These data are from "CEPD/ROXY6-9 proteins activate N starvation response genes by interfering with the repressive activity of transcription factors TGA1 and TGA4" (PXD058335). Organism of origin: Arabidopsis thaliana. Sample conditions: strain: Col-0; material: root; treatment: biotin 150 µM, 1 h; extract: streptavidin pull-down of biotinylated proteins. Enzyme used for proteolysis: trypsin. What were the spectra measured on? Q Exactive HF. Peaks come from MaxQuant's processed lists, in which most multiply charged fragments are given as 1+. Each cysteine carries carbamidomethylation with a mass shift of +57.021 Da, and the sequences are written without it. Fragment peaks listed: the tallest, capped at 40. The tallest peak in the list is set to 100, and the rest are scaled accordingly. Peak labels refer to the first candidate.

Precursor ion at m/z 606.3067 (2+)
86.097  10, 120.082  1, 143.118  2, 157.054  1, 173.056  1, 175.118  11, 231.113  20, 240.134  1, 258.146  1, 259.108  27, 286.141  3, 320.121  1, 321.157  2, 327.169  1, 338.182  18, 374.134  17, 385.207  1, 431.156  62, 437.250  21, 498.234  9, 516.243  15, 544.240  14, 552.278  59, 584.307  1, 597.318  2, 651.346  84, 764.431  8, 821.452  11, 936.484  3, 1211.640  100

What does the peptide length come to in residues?
It contains 10 residues.

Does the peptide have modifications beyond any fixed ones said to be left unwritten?
No modification to report.

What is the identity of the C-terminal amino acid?
Arginine, R.

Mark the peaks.
y1 +R (175.118), y2 +Y (338.182), y3 +V (437.250), y4 +D (552.278), y5 +V (651.346), y6 +L (764.431), y7 +G (821.452), y8 +D (936.484), y2-NH3 (321.157), b2-NH3 (259.108), b3-NH3 (374.134), b4-NH3 (431.156), b5-NH3 (544.240), internal DG (173.056), internal DGL (286.141), internal DGLV (385.207), imm(L/I) (86.097), imm(F) (120.082)

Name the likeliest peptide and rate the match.
- QFDGLVDVYR [very high, 99%]

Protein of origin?
ADP,ATP carrier protein 1, mitochondrial (AAC1, P31167), residues 228 to 237.

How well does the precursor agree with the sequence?
The calculated m/z is 606.3064, so the error is +0.5 ppm.

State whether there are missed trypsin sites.
None were missed.

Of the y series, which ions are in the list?
y1, y2, y3, y4, y5, y6, y7 and y8.